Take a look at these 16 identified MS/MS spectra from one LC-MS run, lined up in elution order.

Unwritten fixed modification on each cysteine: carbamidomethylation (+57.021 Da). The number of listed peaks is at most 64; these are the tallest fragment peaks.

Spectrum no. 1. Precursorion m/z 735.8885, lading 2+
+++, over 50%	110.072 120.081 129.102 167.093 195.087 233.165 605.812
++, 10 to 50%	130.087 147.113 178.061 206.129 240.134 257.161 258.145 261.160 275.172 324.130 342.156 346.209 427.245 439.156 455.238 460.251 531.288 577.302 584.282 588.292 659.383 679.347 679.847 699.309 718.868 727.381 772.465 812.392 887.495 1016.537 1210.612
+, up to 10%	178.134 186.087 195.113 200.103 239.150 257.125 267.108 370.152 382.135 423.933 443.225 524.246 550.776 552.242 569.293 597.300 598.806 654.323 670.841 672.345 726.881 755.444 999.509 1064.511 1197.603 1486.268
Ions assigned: {"immonium H": 110.07, "immonium F": 120.08, "y1-H2O": 129.10, "y1-NH3": 130.09, "y1": 147.11, "int(GH-CO)": 167.09, "int(AN)": 186.09, "int(GH)": 195.09, "int(AQ)": 200.10, "a2": 233.17, "int(ANA)": 257.13, "y2-H2O": 257.16, "y2-NH3": 258.15, "b2": 261.16, "int(HE)": 267.11, "y2": 275.17, "int(GHE)": 324.13, "int(FGH)": 342.16, "y3": 346.21, "int(HED)": 382.14, "a4": 427.25, "int(GHED)": 439.16, "y4-NH3": 443.23, "b4": 455.24, "y4": 460.25, "y5": 531.29, "y10++": 577.30, "b5": 584.28, "y11-NH3++": 597.30, "b11++": 598.81, "y11++": 605.81, "b12-NH3++": 654.32, "y6": 659.38, "y12++": 679.35, "y12++ isotope": 679.85, "b6": 699.31, "p-H2O++": 726.88, "p-NH3++": 727.38, "y7-NH3": 755.44, "y7": 772.47, "b7": 812.39, "y8": 887.50, "y9-NH3": 999.51, "y9": 1016.54, "y11": 1210.61}
Rank 1: LFGHEDLKANAQK
Conf.: almost certain
Not ruled out: none in contention
Modifications: none
Formula: C65H103N19O20
Cleavages seen: 12 of 12

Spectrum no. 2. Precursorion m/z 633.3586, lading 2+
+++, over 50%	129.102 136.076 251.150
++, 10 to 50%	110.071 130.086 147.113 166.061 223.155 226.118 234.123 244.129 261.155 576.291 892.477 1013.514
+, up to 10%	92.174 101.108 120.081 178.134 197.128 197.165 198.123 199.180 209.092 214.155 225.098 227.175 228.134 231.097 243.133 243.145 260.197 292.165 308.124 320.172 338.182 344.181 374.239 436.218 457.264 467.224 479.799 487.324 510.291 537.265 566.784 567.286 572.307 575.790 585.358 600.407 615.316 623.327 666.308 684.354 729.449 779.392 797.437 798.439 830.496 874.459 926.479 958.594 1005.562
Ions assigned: {"immonium K": 101.11, "y1-H2O": 129.10, "y1-NH3": 130.09, "immonium Y": 136.08, "y1": 147.11, "y2-H2O": 243.15, "y2-NH3": 244.13, "y2": 261.16, "b3": 308.12, "int(TEI)": 344.18, "y3": 374.24, "b4": 436.22, "int(TEIL)": 457.26, "y8++": 479.80, "y4": 487.32, "b5": 537.27, "y5": 600.41, "b6": 666.31, "y6": 729.45, "b7": 779.39, "y7": 830.50, "b8-H2O": 874.46, "b8": 892.48, "y8": 958.59, "b9": 1005.56}
Rank 1: SGYKTEILINK
Conf.: almost certain
Not ruled out: none in contention
Modifications: none
Formula: C57H96N14O18
Cleavages seen: 8 of 10
Probably mixed in: LHSELSSSYLK, 2+, precursor 632.33. Ions: b2 251.15, y2 260.20, b3 338.18, b4 467.22, y4 510.29, y6 684.35, y7 797.44, y8 926.48, y9 1013.51

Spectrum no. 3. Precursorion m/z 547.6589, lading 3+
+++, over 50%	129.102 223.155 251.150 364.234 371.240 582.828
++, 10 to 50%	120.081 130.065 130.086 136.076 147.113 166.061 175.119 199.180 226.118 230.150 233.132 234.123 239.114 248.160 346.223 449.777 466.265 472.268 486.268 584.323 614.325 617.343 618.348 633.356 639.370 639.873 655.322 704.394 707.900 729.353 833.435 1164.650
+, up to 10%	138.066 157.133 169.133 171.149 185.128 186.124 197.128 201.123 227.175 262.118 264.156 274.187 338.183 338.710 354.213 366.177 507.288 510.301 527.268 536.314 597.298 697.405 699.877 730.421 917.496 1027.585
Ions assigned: {"y1-H2O": 129.10, "y1-NH3": 130.09, "y1": 147.11, "a2": 199.18, "b2": 227.18, "y2-H2O": 230.15, "y2": 248.16, "b3-H2O": 346.22, "b3": 364.23, "y8++": 449.78, "y12+++": 472.27, "b8++": 507.29, "y10++": 582.83, "b10++": 584.32, "y11++": 639.37, "y11++ isotope": 639.87, "b12++": 697.41, "y12++": 707.90, "y9": 1027.59, "y10": 1164.65}
Rank 1: LLHIHENRPGILTK
Conf.: almost certain
Not ruled out: none in contention
Modifications: none
Formula: C74H125N23O19
Cleavages seen: 9 of 13
Probably mixed in: M(ox)ITHVGIM(ox)DQDPVR, 3+, precursor 548.60. Ions: y1 175.12, y2 274.19, y3 371.24, y4 486.27, y5 614.33, b6 655.32, y6 729.35

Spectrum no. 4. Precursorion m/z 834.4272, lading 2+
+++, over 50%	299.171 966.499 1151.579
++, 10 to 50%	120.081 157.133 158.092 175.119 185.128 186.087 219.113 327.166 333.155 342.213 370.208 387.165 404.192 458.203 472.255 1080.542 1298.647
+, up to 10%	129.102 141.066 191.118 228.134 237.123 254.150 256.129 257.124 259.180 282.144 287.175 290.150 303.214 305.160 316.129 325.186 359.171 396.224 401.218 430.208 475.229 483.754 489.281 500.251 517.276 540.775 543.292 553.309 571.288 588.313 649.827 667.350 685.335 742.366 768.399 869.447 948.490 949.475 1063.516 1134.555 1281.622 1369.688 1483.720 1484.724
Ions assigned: {"immonium F": 120.08, "a2": 157.13, "y1-NH3": 158.09, "y1": 175.12, "b2": 185.13, "int(NA)": 186.09, "int(AF-CO)": 191.12, "int(AF)": 219.11, "int(IN)": 228.13, "b3-NH3": 282.14, "int(AFA)": 290.15, "b3": 299.17, "y2": 303.21, "int(NAF)": 333.16, "a4": 342.21, "b4": 370.21, "int(NAFA)": 404.19, "int(FANP)": 430.21, "y8++": 483.75, "a5": 489.28, "b5-NH3": 500.25, "b5": 517.28, "y9++": 540.78, "y4": 553.31, "b6-NH3": 571.29, "b6": 588.31, "y11++": 649.83, "y5": 667.35, "y13++": 742.37, "y6": 768.40, "y7": 869.45, "y8-H2O": 948.49, "y8-NH3": 949.48, "y8": 966.50, "y9-NH3": 1063.52, "y9": 1080.54, "y10-NH3": 1134.56, "y10": 1151.58, "y11-NH3": 1281.62, "y11": 1298.65, "y12": 1369.69, "y13": 1483.72, "y13 isotope": 1484.72}
Rank 1: AINAFANPTTNSYKR
Conf.: almost certain
Not ruled out: none in contention
Modifications: none
Formula: C73H114N22O23
Cleavages seen: 12 of 14

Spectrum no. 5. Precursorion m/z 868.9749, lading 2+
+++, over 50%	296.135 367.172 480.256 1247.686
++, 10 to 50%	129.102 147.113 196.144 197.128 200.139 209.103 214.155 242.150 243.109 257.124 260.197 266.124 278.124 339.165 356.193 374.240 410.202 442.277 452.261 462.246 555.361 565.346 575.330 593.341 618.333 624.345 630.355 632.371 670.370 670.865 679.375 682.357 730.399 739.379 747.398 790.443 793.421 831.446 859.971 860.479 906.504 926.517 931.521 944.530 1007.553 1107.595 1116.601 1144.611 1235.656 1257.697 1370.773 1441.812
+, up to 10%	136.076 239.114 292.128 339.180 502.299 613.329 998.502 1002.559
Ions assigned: {"y1-H2O": 129.10, "immonium Y": 136.08, "y1": 147.11, "int(HA)": 209.10, "int(HT)": 239.11, "int(QN)": 243.11, "int(QQ)": 257.12, "y2": 260.20, "int(GHA)": 266.12, "b3-H2O": 278.12, "int(YQ)": 292.13, "b3": 296.14, "a4": 339.18, "int(QNI)": 356.19, "b4": 367.17, "y3": 374.24, "a5": 452.26, "b5-H2O": 462.25, "b5": 480.26, "y4": 502.30, "a6": 565.35, "b6-H2O": 575.33, "b6": 593.34, "y5-NH3": 613.33, "b11++": 618.33, "y5": 630.36, "b12++": 682.36, "b7": 730.40, "b13++": 739.38, "y6": 793.42, "b8": 831.45, "p-H2O++": 859.97, "y7": 906.50, "b9-H2O": 926.52, "b9": 944.53, "y8": 1007.55, "b10": 1107.60, "y9": 1144.61, "b11": 1235.66, "y10": 1257.70, "y11": 1370.77, "y12": 1441.81}
Rank 1: TGHALLHTLYQQNIK
Conf.: almost certain
Not ruled out: none in contention
Modifications: none
Formula: C78H125N23O22
Cleavages seen: 12 of 14

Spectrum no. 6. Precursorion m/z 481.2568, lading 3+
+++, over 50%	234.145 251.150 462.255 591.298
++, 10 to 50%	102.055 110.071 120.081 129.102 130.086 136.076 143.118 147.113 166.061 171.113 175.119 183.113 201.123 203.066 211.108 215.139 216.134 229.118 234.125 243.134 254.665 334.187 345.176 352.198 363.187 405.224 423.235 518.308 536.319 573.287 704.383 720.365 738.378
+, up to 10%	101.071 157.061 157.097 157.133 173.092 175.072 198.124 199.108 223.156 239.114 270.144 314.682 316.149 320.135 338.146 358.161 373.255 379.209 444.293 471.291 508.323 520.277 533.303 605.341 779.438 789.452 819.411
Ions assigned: {"immonium E": 102.06, "immonium H": 110.07, "y1-H2O": 129.10, "y1-NH3": 130.09, "y1": 147.11, "y3-H2O++": 173.09, "int(SD-CO)": 175.07, "int(IS-H2O)": 183.11, "int(IS)": 201.12, "int(SD)": 203.07, "int(LE-CO)": 215.14, "y2-H2O": 216.13, "a2": 223.16, "int(DL)": 229.12, "y2": 234.15, "int(HT)": 239.11, "int(LE)": 243.13, "b2": 251.15, "int(ISD)": 316.15, "b3-H2O": 334.19, "y3-H2O": 345.18, "b3": 352.20, "int(DLE)": 358.16, "y3": 363.19, "b4-H2O": 405.22, "b4": 423.24, "y4": 462.26, "a5": 508.32, "b5-H2O": 518.31, "b5": 536.32, "y5-H2O": 573.29, "y5": 591.30, "b6-H2O": 605.34, "y6": 704.38, "b7-H2O": 720.37, "b7": 738.38, "y7": 819.41}
Rank 1: LHTAISDLEVESK
Conf.: almost certain
Not ruled out: none in contention
Modifications: none
Formula: C62H104N16O23
Cleavages seen: 11 of 12

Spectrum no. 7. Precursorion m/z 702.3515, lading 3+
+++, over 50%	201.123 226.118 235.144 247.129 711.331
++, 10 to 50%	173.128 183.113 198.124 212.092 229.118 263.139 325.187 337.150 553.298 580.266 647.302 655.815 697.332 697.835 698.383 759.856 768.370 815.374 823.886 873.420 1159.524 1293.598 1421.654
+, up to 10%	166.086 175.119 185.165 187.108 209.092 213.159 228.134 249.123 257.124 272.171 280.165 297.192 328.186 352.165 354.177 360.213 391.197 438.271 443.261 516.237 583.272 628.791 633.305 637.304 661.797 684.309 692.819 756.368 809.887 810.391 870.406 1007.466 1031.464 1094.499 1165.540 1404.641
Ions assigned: {"int(VL-CO)": 185.17, "int(QP-CO)": 198.12, "int(VL)": 213.16, "int(QP)": 226.12, "int(QV)": 228.13, "y2-H2O": 229.12, "a2": 235.14, "y2": 247.13, "int(QQ)": 257.12, "b2": 263.14, "int(PQV)": 325.19, "int(VLD)": 328.19, "int(QQP)": 354.18, "y3": 360.21, "b4": 391.20, "int(PQVL)": 438.27, "int(PQVLD)": 553.30, "b11++": 583.27, "b12++": 647.30, "b13++": 711.33, "b7": 756.37, "b14++": 759.86, "b15-NH3++": 815.37, "b15++": 823.89, "b8": 870.41, "b16++": 873.42, "b9": 1007.47, "b10": 1094.50, "b11": 1165.54, "b12": 1293.60, "b13": 1421.65}
Rank 1: VYAGVEHNHSAQQPQVLDI
Conf.: almost certain
Not ruled out: none in contention
Modifications: none
Formula: C92H141N27O30
Cleavages seen: 13 of 18

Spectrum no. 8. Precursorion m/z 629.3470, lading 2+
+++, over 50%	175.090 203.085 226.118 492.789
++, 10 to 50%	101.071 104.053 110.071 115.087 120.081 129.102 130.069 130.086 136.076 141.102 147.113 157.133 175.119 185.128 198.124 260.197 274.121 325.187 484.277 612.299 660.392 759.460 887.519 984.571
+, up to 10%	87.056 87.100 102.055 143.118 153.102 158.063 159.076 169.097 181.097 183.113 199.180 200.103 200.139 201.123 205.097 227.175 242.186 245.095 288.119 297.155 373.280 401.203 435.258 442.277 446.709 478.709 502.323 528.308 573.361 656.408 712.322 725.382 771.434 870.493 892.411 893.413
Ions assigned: {"immonium Q": 101.07, "immonium E": 102.06, "immonium M": 104.05, "y1-H2O": 129.10, "y1-NH3": 130.09, "int(AP-CO)": 141.10, "y1": 147.11, "int(SA)": 159.08, "int(AP)": 169.10, "a2": 175.09, "int(PQ-CO)": 198.12, "int(IL-CO)": 199.18, "b2": 203.09, "int(PQ)": 226.12, "int(IL)": 227.18, "y2-H2O": 242.19, "y2": 260.20, "b3": 274.12, "int(SAE)": 288.12, "int(APQ)": 297.16, "int(PQV)": 325.19, "y3": 373.28, "int(SAEI)": 401.20, "y8-H2O++": 435.26, "y9-NH3++": 484.28, "y9++": 492.79, "y4": 502.32, "y10++": 528.31, "y5": 573.36, "int(PQVSAE)": 612.30, "y6": 660.39, "y7": 759.46, "y8-NH3": 870.49, "y8": 887.52, "y9": 984.57}
Rank 1: MAAPQVSAEILK
Conf.: almost certain
Not ruled out: none in contention
Modifications: none
Formula: C55H96N14O17S
Cleavages seen: 10 of 11

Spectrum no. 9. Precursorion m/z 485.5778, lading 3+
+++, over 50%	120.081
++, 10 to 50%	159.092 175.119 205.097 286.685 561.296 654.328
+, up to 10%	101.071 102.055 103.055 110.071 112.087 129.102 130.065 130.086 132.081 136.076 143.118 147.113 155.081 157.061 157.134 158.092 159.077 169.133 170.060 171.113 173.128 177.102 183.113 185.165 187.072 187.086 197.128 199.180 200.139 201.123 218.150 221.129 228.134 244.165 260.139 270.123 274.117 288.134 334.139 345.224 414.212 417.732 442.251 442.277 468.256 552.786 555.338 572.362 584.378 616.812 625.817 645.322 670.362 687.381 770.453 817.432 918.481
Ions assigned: {"immonium Q": 101.07, "immonium E": 102.06, "immonium R-NH3": 112.09, "immonium F": 120.08, "y1-NH3": 158.09, "int(GE-CO)": 159.08, "immonium W": 159.09, "y1": 175.12, "a2": 177.10, "int(GE)": 187.07, "b2-H2O": 187.09, "b2": 205.10, "int(WT-CO)": 260.14, "int(WT-H2O)": 270.12, "y4++": 286.69, "int(WT)": 288.13, "b3": 334.14, "y6++": 417.73, "y3-NH3": 442.25, "y7++": 468.26, "y8-NH3++": 552.79, "y4-NH3": 555.34, "y8++": 561.30, "y4": 572.36, "y9-H2O++": 616.81, "y9++": 625.82, "y10-H2O++": 645.32, "y10++": 654.33, "y5-NH3": 670.36, "y6-NH3": 817.43, "y7-NH3": 918.48}
Rank 1: FGEWTFDIQRR
Conf.: almost certain
Not ruled out: none in contention
Modifications: none
Formula: C67H95N19O18
Cleavages seen: 7 of 10

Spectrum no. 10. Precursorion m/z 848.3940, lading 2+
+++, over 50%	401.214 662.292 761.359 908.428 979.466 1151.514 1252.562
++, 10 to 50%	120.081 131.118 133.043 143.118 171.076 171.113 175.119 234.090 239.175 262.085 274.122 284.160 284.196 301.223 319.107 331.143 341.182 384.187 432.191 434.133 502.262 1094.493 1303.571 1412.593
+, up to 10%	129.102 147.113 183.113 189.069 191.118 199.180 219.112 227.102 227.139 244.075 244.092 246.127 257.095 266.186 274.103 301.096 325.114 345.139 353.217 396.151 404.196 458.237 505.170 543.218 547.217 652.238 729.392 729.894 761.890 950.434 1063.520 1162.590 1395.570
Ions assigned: {"immonium F": 120.08, "immonium C(cam)": 133.04, "a2": 143.12, "b2": 171.11, "y1": 175.12, "int(AF-CO)": 191.12, "int(AF)": 219.11, "int(PE)": 227.10, "int(CT-CO)": 234.09, "int(CT-H2O)": 244.08, "int(GDA)": 244.09, "int(IC-CO)": 246.13, "int(CT)": 262.09, "b3-H2O": 266.19, "int(TGD)": 274.10, "int(IC)": 274.12, "b3": 284.20, "int(CTG-H2O)": 301.10, "int(CTG)": 319.11, "int(TGDA)": 345.14, "y3-NH3": 384.19, "y3": 401.21, "int(ICTG)": 432.19, "int(CTGD)": 434.13, "y4": 502.26, "y5": 662.29, "y6": 761.36, "y7": 908.43, "y8": 979.47, "y9": 1094.49, "y10": 1151.51, "y11": 1252.56, "y12-NH3": 1395.57, "y12": 1412.59}
Rank 1: GLICTGDAFVCTPER
Conf.: almost certain
Not ruled out: none in contention
Modifications: only the fixed ones
Formula: C71H114N20O24S2
Cleavages seen: 12 of 14

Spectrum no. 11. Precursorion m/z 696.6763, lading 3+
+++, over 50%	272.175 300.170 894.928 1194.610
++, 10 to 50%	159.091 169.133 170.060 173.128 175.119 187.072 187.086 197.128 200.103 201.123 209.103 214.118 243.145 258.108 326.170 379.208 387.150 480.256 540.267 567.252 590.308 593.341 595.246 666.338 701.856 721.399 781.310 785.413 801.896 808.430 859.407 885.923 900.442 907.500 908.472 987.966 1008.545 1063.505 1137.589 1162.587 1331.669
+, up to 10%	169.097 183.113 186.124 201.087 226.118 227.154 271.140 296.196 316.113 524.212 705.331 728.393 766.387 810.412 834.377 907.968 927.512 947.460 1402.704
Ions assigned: {"immonium W": 159.09, "int(TV-CO)": 173.13, "y1": 175.12, "int(TV-H2O)": 183.11, "int(AD)": 187.07, "int(AE)": 201.09, "int(TV)": 201.12, "int(AH)": 209.10, "int(ADA)": 258.11, "a2": 272.18, "b2": 300.17, "int(DAE)": 316.11, "y3": 379.21, "int(ADAE)": 387.15, "y4": 480.26, "y5": 593.34, "y12++": 666.34, "y13++": 701.86, "y6": 721.40, "y15++": 801.90, "y7": 808.43, "y16++": 859.41, "y17-H2O++": 885.92, "y17++": 894.93, "y8": 907.50, "y18++": 987.97, "y9": 1008.55, "y10": 1137.59, "y11": 1194.61, "y12": 1331.67, "y13": 1402.70}
Rank 1: LWADAEAHGETVSQITGFR
Conf.: almost certain
Not ruled out: none in contention
Modifications: none
Formula: C92H138N26O30
Cleavages seen: 16 of 18

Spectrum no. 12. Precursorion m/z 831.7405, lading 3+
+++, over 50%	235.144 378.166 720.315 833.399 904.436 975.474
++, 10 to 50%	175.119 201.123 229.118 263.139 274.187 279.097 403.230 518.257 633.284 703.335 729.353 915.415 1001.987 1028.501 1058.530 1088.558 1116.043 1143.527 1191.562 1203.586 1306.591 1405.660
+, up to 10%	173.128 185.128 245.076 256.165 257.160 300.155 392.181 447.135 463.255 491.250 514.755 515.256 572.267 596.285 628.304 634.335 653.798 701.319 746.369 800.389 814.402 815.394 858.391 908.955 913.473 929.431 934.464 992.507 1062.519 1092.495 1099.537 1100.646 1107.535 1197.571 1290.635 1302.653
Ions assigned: {"int(LS-CO)": 173.13, "y1": 175.12, "int(IA)": 185.13, "int(LS)": 201.12, "int(DL)": 229.12, "a2": 235.14, "int(DE)": 245.08, "int(IAA)": 256.17, "y2-NH3": 257.16, "b2": 263.14, "y2": 274.19, "int(YD)": 279.10, "int(LGE)": 300.16, "b3": 378.17, "int(YDL)": 392.18, "y3": 403.23, "int(SDDE)": 447.14, "a4": 463.26, "b4": 491.25, "int(ETRQ)": 515.26, "y4": 518.26, "b10++": 596.29, "y5": 633.28, "b12++": 703.34, "y6": 720.32, "y7-H2O": 815.39, "y7": 833.40, "y8": 904.44, "y16++": 908.96, "b8": 934.46, "y9": 975.47, "y18++": 1001.99, "y19++": 1058.53, "b9": 1062.52, "y10": 1088.56, "y20-NH3++": 1107.54, "y20++": 1116.04, "b10": 1191.56, "y21++": 1197.57, "y11": 1203.59, "b11": 1290.64, "y12": 1302.65, "b12": 1405.66}
Rank 1: VYDLGETRQEVDIAALSDDEVR
Conf.: almost certain
Not ruled out: none in contention
Modifications: none
Formula: C105H169N29O41
Cleavages seen: 19 of 21

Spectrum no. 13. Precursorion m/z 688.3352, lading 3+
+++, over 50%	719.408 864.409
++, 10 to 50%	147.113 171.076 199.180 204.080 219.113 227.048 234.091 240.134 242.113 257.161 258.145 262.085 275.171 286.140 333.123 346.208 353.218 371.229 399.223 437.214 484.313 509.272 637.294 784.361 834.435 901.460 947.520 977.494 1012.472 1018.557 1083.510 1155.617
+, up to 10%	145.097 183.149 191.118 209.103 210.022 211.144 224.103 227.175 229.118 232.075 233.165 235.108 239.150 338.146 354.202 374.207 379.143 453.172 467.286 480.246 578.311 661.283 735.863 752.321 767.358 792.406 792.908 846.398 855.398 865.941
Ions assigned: {"y1": 147.11, "a2": 234.09, "y2-H2O": 257.16, "y2-NH3": 258.15, "b2": 262.09, "y2": 275.17, "b3": 333.12, "int(AEH)": 338.15, "y3": 346.21, "int(PIY)": 374.21, "int(CAF)": 379.14, "int(HALD)": 437.21, "int(DAEH)": 453.17, "y4": 509.27, "y10++": 578.31, "y6": 719.41, "y13++": 735.86, "y14++": 792.41, "y14++ isotope": 792.91, "y7": 834.44, "y15++": 865.94, "y16++": 901.46, "y8": 947.52, "y9": 1018.56, "y10": 1155.62}
Rank 1: TCAFIDAEHALDPIYAQK
Conf.: almost certain
Not ruled out: none in contention
Modifications: only the fixed ones
Formula: C92H139N23O29S
Cleavages seen: 13 of 17

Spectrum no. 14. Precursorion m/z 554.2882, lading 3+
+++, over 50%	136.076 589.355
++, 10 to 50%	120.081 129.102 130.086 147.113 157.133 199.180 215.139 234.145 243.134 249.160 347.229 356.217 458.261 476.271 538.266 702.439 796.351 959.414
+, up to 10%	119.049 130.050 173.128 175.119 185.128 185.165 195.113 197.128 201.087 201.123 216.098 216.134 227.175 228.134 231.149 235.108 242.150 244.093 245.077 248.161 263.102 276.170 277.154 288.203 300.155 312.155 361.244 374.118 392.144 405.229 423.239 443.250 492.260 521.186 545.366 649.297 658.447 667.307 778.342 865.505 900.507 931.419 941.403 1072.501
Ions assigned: {"immonium F": 120.08, "y1-H2O": 129.10, "y1-NH3": 130.09, "immonium Y": 136.08, "y1": 147.11, "int(LS-CO)": 173.13, "int(IL-CO)": 199.18, "int(LS)": 201.12, "int(LE-CO)": 215.14, "y2-H2O": 216.13, "int(IL)": 227.18, "y2": 234.15, "int(FD-CO)": 235.11, "int(LE)": 243.13, "int(DE)": 245.08, "int(YI-CO)": 249.16, "int(FD)": 263.10, "b2": 276.17, "int(YI)": 277.15, "y3": 347.23, "int(ILE)": 356.22, "int(DEE)": 374.12, "int(FDE)": 392.14, "b3-H2O": 405.23, "b3": 423.24, "int(LELS)": 443.25, "y4-H2O": 458.26, "y4": 476.27, "int(FDEE)": 521.19, "b4": 538.27, "y5": 589.36, "b5-H2O": 649.30, "b5": 667.31, "y6": 702.44, "b6-H2O": 778.34, "b6": 796.35, "y7": 865.51, "a7": 931.42, "b7-H2O": 941.40, "b7": 959.41, "b8": 1072.50}
Rank 1: KFFDEEYILELSK
Conf.: almost certain
Not ruled out: none in contention
Modifications: none
Formula: C79H117N15O24
Cleavages seen: 11 of 12

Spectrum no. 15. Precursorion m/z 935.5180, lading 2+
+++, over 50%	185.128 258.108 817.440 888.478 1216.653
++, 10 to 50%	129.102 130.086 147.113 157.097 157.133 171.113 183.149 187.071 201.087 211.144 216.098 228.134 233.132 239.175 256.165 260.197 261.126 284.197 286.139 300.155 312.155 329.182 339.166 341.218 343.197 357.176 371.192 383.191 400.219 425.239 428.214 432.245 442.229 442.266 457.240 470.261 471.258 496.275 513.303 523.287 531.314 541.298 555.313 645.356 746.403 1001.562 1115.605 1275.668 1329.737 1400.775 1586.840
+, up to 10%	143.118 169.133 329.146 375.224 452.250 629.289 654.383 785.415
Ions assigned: {"y1-H2O": 129.10, "y1-NH3": 130.09, "int(AV-CO)": 143.12, "y1": 147.11, "int(VG)": 157.10, "a2": 157.13, "int(AV)": 171.11, "b2": 185.13, "int(GE)": 187.07, "int(EA)": 201.09, "int(TN)": 216.10, "int(NI)": 228.13, "int(IAA)": 256.17, "int(GEA)": 258.11, "y2": 260.20, "b3": 284.20, "int(VGE)": 286.14, "int(ITN)": 329.18, "b4": 341.22, "int(AVGE)": 357.18, "int(GEAI)": 371.19, "y3": 375.22, "int(AITN)": 400.22, "y4": 432.25, "a5": 442.27, "b5-H2O": 452.25, "b5": 470.26, "y5-H2O": 513.30, "b6-H2O": 523.29, "y5": 531.31, "b6": 541.30, "y6": 645.36, "b7": 654.38, "y7": 746.40, "y16-NH3++": 785.42, "y8": 817.44, "y9": 888.48, "y10": 1001.56, "y11": 1115.61, "y12": 1216.65, "y13": 1329.74, "y14": 1400.78, "y16": 1586.84}
Rank 1: LAVGEAITNIAATNVGDIK
Conf.: almost certain
Not ruled out: none in contention
Modifications: none
Formula: C81H140N22O28
Cleavages seen: 17 of 18

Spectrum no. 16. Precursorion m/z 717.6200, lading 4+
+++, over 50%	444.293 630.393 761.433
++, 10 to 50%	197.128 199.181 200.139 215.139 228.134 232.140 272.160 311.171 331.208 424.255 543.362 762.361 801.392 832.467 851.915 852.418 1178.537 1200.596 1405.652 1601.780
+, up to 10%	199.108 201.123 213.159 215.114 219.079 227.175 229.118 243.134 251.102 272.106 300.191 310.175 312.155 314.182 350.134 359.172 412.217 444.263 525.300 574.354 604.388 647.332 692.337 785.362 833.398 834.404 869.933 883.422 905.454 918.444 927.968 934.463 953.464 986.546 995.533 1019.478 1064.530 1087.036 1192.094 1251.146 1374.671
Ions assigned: {"int(PV)": 197.13, "int(TP)": 199.11, "int(NI-CO)": 200.14, "int(LD-CO)": 201.12, "int(VI)": 213.16, "y2-NH3": 215.11, "int(IT)": 215.14, "int(MS)": 219.08, "int(NI)": 228.13, "int(LD)": 229.12, "y2": 232.14, "int(IE)": 243.13, "int(SY)": 251.10, "b3": 272.16, "int(SVI)": 300.19, "int(PVN)": 311.17, "y3-NH3": 314.18, "y3": 331.21, "int(DYA)": 350.13, "int(TPVN)": 412.22, "int(PVNI)": 424.26, "y4": 444.29, "y5": 543.36, "y6": 630.39, "y7": 761.43, "y8": 832.47, "b17-H2O++": 927.97, "y9": 995.53, "y19++": 1087.04, "y21++": 1200.60}
Rank 1: GITPVNIEDELRGSYLDYAMSVIVGR
Conf.: highly likely
Not ruled out: none in contention
Modifications: none
Formula: C126H203N33O41S
Cleavages seen: 11 of 25

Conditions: Species of origin: Aliivibrio salmonicida LFI1238. Sample conditions: strain: LFI1238; medium: minimal medium with 1% beta-chitin as sole carbon source; time: mid-exponential phase. Protein digestion was performed with trypsin. Fragmentation by HCD; spectra measured on Q Exactive.